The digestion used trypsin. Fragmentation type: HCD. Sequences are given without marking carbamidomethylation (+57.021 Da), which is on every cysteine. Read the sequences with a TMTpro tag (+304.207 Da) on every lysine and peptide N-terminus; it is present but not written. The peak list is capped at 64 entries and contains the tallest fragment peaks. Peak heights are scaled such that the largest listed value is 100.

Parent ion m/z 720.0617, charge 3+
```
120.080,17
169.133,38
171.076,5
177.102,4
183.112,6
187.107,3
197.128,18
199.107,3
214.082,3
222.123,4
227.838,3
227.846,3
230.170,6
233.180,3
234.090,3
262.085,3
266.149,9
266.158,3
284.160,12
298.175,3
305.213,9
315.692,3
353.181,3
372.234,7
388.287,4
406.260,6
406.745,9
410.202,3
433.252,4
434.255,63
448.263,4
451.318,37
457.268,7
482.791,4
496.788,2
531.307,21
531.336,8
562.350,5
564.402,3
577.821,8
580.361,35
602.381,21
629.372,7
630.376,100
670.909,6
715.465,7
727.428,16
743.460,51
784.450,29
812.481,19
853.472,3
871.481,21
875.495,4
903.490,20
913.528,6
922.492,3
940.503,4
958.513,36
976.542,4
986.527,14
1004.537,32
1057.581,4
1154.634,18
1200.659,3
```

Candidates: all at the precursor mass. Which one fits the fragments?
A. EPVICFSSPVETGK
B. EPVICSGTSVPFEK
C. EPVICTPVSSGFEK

Answer: C
How many b and y ions does each candidate match? 6 for A, 8 for B and 16 for C.

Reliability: very high, 99%
Labelled peaks:
451.318: y1
580.361: y2
727.428: y3
784.450: y4
871.481: y5
958.513: y6
1057.581: y7
1154.634: y8
577.821: y8^2+
434.255: b1
531.307: b2
630.376: b3
743.460: b4
903.490: b5
1004.537: b6
1200.659: b8
562.350: y2-H2O
853.472: y5-H2O
940.503: y6-H2O
986.527: b6-H2O
406.260: a1
602.381: a3
715.465: a4
875.495: a5
976.542: a6
169.133: int. PV-CO
187.107: int. VS
197.128: int. PV
199.107: int. TP
234.090: int. CT-CO
262.085: int. CT
266.149: int. PVS-H2O
284.160: int. PVS
298.175: int. TPV
120.080: imm. F
305.213: cleaved tag